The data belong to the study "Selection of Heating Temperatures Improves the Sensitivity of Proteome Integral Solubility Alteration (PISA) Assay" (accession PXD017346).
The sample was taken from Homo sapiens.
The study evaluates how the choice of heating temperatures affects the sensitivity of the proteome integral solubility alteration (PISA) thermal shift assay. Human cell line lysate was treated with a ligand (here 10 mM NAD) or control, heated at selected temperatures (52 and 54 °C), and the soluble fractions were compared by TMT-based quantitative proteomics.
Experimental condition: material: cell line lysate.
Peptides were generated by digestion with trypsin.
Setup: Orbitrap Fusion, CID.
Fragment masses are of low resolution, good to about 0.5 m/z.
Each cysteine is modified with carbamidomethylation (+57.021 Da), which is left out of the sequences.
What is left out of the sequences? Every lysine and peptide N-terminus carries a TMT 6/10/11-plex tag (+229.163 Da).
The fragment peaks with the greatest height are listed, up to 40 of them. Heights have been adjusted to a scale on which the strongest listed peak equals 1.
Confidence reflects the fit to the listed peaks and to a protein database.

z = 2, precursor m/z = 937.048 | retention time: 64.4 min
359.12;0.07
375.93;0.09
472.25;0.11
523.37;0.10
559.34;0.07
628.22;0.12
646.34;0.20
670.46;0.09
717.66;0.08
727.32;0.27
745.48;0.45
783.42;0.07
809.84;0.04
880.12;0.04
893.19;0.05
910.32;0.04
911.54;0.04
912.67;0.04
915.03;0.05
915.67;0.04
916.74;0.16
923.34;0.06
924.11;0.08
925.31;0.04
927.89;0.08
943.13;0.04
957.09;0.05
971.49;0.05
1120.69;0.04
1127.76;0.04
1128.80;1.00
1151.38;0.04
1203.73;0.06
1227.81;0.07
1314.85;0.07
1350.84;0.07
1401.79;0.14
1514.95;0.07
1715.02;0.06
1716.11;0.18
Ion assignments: 359.12 b1, 472.25 b2, 523.37 y2, 559.34 b3, 646.34 b4, 670.46 y3, 727.32 b5-H2O, 745.48 b5, 783.42 y4, 912.67 y5-H2O, 1128.80 y7, 1203.73 b9, 1227.81 y8, 1314.85 y9, 1350.84 b10, 1401.79 y10, 1514.95 y11
Leading candidate: EISSVPTFLFFK
Assignment confidence: very strong
Bonds covered: 8 of 11
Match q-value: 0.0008
Source protein: Glutaredoxin-3 (GLRX3, O76003)
Species: Homo sapiens
Order taken from the database: P6-F8, F11-K12